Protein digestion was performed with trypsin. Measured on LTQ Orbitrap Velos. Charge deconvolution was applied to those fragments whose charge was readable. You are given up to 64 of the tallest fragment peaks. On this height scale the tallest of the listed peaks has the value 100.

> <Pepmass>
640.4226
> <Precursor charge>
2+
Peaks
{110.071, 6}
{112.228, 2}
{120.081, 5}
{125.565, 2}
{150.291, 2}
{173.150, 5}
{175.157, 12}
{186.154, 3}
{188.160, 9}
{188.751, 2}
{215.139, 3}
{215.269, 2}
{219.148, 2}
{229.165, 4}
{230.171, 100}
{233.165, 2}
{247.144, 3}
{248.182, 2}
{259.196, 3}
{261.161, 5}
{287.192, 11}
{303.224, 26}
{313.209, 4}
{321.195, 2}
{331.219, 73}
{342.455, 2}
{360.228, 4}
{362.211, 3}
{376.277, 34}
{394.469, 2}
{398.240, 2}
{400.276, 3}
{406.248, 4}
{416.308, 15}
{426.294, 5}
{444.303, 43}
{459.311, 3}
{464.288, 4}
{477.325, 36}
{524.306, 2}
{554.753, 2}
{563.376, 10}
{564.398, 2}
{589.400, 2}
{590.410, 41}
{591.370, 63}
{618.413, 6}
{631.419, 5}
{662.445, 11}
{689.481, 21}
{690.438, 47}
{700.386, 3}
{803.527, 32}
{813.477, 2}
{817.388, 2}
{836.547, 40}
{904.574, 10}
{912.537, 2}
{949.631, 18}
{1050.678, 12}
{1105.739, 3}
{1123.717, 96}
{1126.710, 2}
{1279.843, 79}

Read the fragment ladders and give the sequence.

Taking the precursor at m/z 640.4226 with its charge of 2+, we get a neutral mass of 1278.831 Da.

From a start of water plus a proton (19.018), the y ions read from the C-terminal end:
y1 376.277: +357.259 = K(+229.16)
y2 477.325: +101.048 = T
y3 590.410: +113.085 = L/I
y4 689.481: +99.071 = V
y5 836.547: +147.066 = F
y6 949.631: +113.084 = L/I
From: last y ion; to: whole peptide (MH+); difference: 330.21 = T with the terminal +229.16

b series, read from the N-terminus, starting from a proton (1.007):
b1 331.219: +330.212 = T with the terminal +229.16
b2 444.303: +113.084 = L/I
b3 591.370: +147.067 = F
b4 690.438: +99.068 = V
b5 803.527: +113.089 = L/I
b6 904.574: +101.047 = T
The last b ion falls 357.25 short of MH+ minus water, which corresponds to K(+229.16)

Matched to [TMT6plex]-TIFVLTK[TMT6plex], 1278.832 Da calc. Caveat: nothing in these steps tells L from I.

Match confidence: confident, 99%
Fragment assignments: F immonium 120.081 | LT internal 215.139 | FV-CO internal 219.148 | tag ion 230.171 | IF-CO internal 233.165 | FV internal 247.144 | IF internal 261.161 | a1+ 303.224 | b1+ 331.219 | IFV internal 360.228 | y1+ 376.277 | a2+ 416.308 | b2-H2O+ 426.294 | b2+ 444.303 | y2-H2O+ 459.311 | y2+ 477.325 | a3+ 563.376 | y3+ 590.410 | b3+ 591.370 | precursor-H2O++ 631.419 | a4+ 662.445 | y4+ 689.481 | b4+ 690.438 | b5+ 803.527 | y5+ 836.547 | b6+ 904.574 | y6+ 949.631 | precursor+ 1279.843